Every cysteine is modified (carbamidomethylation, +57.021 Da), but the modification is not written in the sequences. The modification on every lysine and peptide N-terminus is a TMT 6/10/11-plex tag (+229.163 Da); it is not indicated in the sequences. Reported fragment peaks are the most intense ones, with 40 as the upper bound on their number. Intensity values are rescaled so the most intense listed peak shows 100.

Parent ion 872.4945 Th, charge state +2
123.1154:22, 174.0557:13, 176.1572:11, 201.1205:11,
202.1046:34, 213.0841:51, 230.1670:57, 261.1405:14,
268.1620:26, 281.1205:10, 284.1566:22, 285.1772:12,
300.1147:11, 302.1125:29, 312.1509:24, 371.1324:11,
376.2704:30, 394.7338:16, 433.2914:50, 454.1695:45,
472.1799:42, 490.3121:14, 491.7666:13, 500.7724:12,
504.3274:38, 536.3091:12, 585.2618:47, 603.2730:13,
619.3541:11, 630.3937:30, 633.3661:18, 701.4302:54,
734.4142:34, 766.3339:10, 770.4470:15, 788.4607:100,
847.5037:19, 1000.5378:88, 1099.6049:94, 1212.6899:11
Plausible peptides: {"LSTVASPDVLATVLE": "90%"}
Formula: C75[13C]4H135N16[15N]O26
Bonds covered: 7 of 14
Taxon: Nematostella vectensis
Peptide ends: one end was not made by the enzyme
Stretches of unproven order: L1-V4, P7-D8, A11-V13, L14-E15
Fragment assignments:
230.1670 → whole tag
261.1405 → y2
300.1147 → internal-SPD
312.1509 → internal-PDV
630.3937 → b4
701.4302 → b5
770.4470 → b6-H2O
788.4607 → b6
1000.5378 → b8
1099.6049 → b9
1212.6899 → b10

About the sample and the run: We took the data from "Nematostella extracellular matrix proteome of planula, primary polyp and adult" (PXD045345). Taxonomy: Nematostella vectensis. Sample details: material: decellularized mesoglea (extracellular matrix). For digestion, trypsin was used. Mass spectrometer used: Q Exactive.